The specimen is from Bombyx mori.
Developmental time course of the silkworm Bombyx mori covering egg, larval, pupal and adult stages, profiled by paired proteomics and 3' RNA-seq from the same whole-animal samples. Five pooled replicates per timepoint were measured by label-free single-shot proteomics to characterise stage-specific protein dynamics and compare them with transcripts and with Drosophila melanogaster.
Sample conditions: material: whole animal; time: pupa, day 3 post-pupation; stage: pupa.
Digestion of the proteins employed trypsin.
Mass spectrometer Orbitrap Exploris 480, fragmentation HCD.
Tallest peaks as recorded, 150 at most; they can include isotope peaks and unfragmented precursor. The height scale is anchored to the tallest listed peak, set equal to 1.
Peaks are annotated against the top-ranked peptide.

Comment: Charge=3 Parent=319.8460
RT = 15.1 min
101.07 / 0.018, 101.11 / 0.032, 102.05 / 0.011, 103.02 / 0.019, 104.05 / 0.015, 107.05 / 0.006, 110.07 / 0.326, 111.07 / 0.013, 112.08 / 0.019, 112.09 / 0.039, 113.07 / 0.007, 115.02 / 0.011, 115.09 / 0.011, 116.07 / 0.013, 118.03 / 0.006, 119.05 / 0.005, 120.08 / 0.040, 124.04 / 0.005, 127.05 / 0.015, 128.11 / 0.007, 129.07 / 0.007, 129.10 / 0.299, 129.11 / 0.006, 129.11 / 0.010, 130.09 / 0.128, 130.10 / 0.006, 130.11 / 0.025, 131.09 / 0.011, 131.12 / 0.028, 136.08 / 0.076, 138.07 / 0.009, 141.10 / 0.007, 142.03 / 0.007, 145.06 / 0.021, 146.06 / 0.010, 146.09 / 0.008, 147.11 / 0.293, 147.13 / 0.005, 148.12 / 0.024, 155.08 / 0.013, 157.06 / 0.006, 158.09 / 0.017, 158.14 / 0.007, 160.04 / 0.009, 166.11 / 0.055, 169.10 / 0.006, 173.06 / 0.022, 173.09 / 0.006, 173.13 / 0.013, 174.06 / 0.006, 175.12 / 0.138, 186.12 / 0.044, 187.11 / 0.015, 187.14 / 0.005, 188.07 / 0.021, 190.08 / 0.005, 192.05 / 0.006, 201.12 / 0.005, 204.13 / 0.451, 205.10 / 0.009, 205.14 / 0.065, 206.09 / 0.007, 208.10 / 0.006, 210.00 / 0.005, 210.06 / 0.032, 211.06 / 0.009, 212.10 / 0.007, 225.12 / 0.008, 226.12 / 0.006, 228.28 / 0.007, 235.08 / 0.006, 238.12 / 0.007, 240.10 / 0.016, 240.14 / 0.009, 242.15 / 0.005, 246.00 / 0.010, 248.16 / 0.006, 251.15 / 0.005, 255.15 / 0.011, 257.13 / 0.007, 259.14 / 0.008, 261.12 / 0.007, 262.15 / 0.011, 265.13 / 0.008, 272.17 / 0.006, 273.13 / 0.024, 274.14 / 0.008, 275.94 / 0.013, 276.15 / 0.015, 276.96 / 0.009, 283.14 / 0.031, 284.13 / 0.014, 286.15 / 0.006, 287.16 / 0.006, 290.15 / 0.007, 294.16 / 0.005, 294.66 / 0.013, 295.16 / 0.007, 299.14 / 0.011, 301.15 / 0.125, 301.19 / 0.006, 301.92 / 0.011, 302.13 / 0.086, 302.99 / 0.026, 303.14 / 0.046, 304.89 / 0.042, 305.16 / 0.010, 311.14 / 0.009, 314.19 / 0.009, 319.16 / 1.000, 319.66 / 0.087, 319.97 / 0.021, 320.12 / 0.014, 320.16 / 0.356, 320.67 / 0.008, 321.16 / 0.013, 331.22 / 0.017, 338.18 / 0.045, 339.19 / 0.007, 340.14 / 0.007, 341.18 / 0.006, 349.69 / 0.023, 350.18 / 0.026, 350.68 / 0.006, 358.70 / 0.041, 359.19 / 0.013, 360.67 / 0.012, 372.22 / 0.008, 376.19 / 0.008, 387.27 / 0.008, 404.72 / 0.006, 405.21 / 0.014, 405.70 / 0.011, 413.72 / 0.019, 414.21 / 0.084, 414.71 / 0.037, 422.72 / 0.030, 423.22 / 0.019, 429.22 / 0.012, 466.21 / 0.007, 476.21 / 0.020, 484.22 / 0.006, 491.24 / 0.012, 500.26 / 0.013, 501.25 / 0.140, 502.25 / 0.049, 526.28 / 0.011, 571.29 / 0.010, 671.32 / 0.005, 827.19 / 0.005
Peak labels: y1 +R at 175.12; y2 +R at 331.22; y2^2 at 166.11; y4^2 +AD at 259.14; y5^2 +A at 294.66; y6^2 +Q at 358.70; y7^2 +Q at 422.72; b2 +LQ at 242.15; y1-NH3 at 158.09; y2-NH3 at 314.19; y3-NH3 at 429.22; y4-NH3 at 500.26; y5-NH3 at 571.29; y5-NH3^2 at 286.15; y6-H2O^2 at 349.69; y6-NH3^2 at 350.18; y7-H2O^2 at 413.72; y7-NH3^2 at 414.21; b2-NH3 at 225.12; Imm-Q at 101.07; Imm-R-NH3 at 112.09; Imm-R at 129.11; y5^2 isotope at 295.16; y6-NH3^2 isotope at 350.68; y6^2 isotope at 359.19; y7-NH3^2 isotope at 414.71; y7^2 isotope at 423.22
Candidate peptides:
1) LQQAADRR (confidence 90%)
Calculated mass: 956.5152 Da
Precursor error: +1.0 ppm
Share of listed intensity explained: 12%
Backbone bonds with an ion: 6 of 7
Taxon: Bombyx mori
Residues the ladder does not order: A5-D6